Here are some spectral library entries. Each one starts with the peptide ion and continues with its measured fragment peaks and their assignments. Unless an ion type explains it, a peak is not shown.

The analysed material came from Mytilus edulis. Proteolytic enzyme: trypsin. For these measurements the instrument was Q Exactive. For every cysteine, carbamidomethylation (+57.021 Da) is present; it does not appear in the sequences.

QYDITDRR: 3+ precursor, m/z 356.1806
* (74.060, 10.7) imm T
* (84.045, 35.8) imm Q-NH3
* (86.096, 66.8) imm L/I
* (88.039, 7.9) imm D
* (101.071, 8.5) a1
* (112.087, 16.4) imm R-NH3
* (136.075, 100.0) imm Y
* (166.113, 87.9) y2++
* (175.118, 39.0) y1
* (201.123, 42.5) internal DI-CO
* (215.138, 5.6) internal IT
* (223.627, 4.6) y3++
* (229.117, 5.1) internal DI
* (274.117, 5.1) b2-H2O
* (274.150, 23.8) y4++
* (275.100, 5.2) b2-NH3
* (314.192, 15.4) y2-NH3
* (321.685, 5.1) y5-H2O++
* (330.692, 65.2) y5++
* (331.220, 5.4) y2
* (350.176, 37.6) prec-H2O+++
* (379.203, 4.8) y6-H2O++
* (379.695, 6.0) y6-NH3++
* (388.205, 69.3) y6++
* (389.143, 16.2) b3-H2O
* (429.219, 10.1) y3-NH3
* (469.735, 13.8) y7++
* (529.280, 4.4) y4-H2O
* (530.266, 29.6) y4-NH3
* (547.295, 4.9) y4
Certainty: firm, 99%

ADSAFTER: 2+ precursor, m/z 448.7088
* (74.060, 5.3) imm T
* (84.045, 14.5) imm E-H2O
* (88.039, 8.4) imm D
* (102.055, 9.4) imm E
* (120.080, 35.9) imm F
* (158.092, 7.4) y1-NH3
* (159.076, 56.3) a2
* (175.118, 40.5) y1
* (187.071, 43.8) b2
* (213.086, 4.5) internal TE-H2O
* (231.096, 5.3) internal TE
* (256.092, 42.1) b3-H2O
* (276.641, 6.5) y4++
* (287.133, 7.3) y2-NH3
* (304.160, 8.5) y2
* (327.130, 7.3) b4-H2O
* (388.182, 5.7) y3-NH3
* (405.208, 45.8) y3
* (534.266, 7.0) y4-H2O
* (535.251, 6.3) y4-NH3
* (552.276, 100.0) y4
* (623.313, 34.4) y5
* (692.329, 4.7) y6-H2O
* (710.344, 57.7) y6
* (807.353, 4.8) y7-H2O
* (825.364, 10.1) y7
Certainty: firm, 99%

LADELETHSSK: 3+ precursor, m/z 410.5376
* (86.096, 100.0) imm L/I
* (88.039, 6.3) imm D
* (102.055, 11.5) imm E
* (110.071, 16.0) imm H
* (129.102, 23.0) y1-H2O
* (130.086, 8.8) y1-NH3
* (147.112, 13.0) y1
* (157.060, 2.8) internal SS-H2O
* (157.133, 18.0) a2
* (159.076, 6.3) internal AD-CO
* (175.070, 4.1) internal SS
* (185.128, 6.5) b2
* (187.071, 11.8) internal AD
* (217.081, 16.5) internal DE-CO
* (225.098, 4.5) internal HS
* (234.144, 3.0) y2
* (239.113, 4.1) internal TH
* (245.076, 16.9) internal DE
* (316.113, 6.6) internal ADE
* (321.176, 10.5) y3
* (401.206, 3.0) y7++
* (440.223, 3.0) y4-H2O
* (456.723, 5.6) y8-H2O++
* (458.233, 8.2) y4
* (541.272, 2.6) y5-H2O
* (559.280, 13.9) y5
* (670.311, 7.3) y6-H2O
* (688.323, 17.9) y6
* (801.406, 14.5) y7
* (930.451, 3.7) y8
Certainty: firm, 99%

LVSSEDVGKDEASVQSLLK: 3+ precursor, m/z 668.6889
* (147.112, 22.9) y1
* (185.164, 100.0) a2
* (213.159, 30.1) b2
* (240.134, 20.9) internal ASV-H2O
* (258.144, 11.6) internal ASV
* (260.196, 23.3) y2
* (329.181, 11.7) internal QSL
* (419.140, 36.0) internal SSED
* (460.310, 18.3) y4
* (588.369, 17.8) y5
* (637.850, 15.7) y12++
* (744.897, 11.8) y14++
* (774.469, 25.8) y7
* (852.934, 15.2) y16++
* (896.449, 78.2) y17++
* (974.548, 14.1) y9
* (1089.571, 49.0) y10
* (1274.685, 51.4) y12
Certainty: firm, 99%